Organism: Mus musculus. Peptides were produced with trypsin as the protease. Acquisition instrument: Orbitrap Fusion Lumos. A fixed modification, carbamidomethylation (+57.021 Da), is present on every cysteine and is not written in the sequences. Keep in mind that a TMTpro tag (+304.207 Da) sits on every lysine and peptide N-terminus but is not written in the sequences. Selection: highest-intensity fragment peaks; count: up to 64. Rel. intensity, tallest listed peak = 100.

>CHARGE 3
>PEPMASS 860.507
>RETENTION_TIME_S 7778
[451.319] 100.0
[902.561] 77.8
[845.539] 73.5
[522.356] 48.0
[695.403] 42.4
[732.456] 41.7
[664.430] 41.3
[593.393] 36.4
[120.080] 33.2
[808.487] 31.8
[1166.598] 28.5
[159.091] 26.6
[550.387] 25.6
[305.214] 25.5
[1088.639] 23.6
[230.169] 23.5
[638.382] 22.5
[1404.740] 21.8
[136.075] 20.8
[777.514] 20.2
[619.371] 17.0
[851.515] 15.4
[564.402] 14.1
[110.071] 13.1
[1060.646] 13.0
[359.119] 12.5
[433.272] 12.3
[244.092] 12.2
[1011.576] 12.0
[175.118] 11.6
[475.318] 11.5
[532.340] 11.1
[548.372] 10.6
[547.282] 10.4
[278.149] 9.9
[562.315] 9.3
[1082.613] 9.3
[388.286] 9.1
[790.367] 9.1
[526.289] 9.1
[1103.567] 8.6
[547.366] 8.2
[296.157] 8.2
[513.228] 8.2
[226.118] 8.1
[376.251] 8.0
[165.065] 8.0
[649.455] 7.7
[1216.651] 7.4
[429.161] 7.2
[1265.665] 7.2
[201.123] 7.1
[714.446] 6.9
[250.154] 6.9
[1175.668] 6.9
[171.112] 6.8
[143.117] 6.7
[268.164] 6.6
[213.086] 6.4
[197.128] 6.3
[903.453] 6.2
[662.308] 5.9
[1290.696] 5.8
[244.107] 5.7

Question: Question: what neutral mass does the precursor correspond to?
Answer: It comes to 2578.499 Da, via (m/z − 1.00728) × 3.

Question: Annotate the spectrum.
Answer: 451.319 (y1), 522.356 (y2), 593.393 (y3), 664.430 (y4), 777.514 (y5), 433.272 (b1), 532.340 (b2), 619.371 (b3), 732.456 (b4), 845.539 (b5), 902.561 (b6), 1088.639 (b7), 1175.668 (b8), 1290.696 (b9), 1404.740 (b11), 714.446 (b4-H2O), 1060.646 (a7), 143.117 (internal-LG-CO), 171.112 (internal-LG), 201.123 (internal-SL), 244.107 (internal-GW), 159.091 (immonium W), 305.214 (tag ion)

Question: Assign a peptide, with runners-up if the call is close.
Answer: QVSLLGWSDGGITALIAAAK
Est. probability: 99%